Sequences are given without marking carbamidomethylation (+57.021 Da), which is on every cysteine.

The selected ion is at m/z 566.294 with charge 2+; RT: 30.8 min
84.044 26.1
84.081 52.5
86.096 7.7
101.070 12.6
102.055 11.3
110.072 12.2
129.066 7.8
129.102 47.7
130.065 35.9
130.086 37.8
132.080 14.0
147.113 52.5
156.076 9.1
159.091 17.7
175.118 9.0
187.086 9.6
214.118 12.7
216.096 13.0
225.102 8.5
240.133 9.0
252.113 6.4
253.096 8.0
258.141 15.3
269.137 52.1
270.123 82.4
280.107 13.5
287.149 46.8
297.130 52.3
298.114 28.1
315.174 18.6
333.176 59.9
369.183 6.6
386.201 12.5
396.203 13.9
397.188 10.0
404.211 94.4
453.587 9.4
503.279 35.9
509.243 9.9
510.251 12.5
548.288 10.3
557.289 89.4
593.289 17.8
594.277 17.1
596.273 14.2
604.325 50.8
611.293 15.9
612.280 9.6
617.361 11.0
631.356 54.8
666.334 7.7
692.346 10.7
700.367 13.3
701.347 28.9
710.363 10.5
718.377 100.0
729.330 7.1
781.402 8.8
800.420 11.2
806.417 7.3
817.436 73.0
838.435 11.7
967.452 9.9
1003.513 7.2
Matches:
* QWVNTVAGEK, 99%
Mods: none; Formula: C50H78N14O16; Calculated mass: 1130.5720 Da; Intensity explained: 61%; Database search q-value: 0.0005; Species: Mus musculus; Residues whose order the peaks leave open: V3-N4, G8-E9
Peak labels: y1 +K 147.113, y3 +GE 333.176, y4 +A 404.211, y5 +V 503.279, y6 +T 604.325, y8 +VN 817.436, y9 +W 1003.513, y1-H2O 129.102, y1-NH3 130.086, y2-H2O 258.141, y4-H2O 386.201, y7-NH3 701.347, b2-H2O 297.130, b2-NH3 298.114, b3-H2O 396.203, b3-NH3 397.188, b5-H2O 611.293, b5-NH3 612.280, b6-H2O 710.363, b7-H2O 781.402, b9-H2O 967.452, a1 101.070, a2 287.149, p-H2O 2+ 557.289, int AG 129.066, int VN 214.118, int NT 216.096, imm E-H2O 84.044, imm K-NH3 84.081, imm E 102.055, imm W 159.091

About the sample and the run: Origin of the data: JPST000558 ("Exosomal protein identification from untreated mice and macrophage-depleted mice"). Sample from Mus musculus. The digesting enzyme was trypsin. The data come from Q Exactive.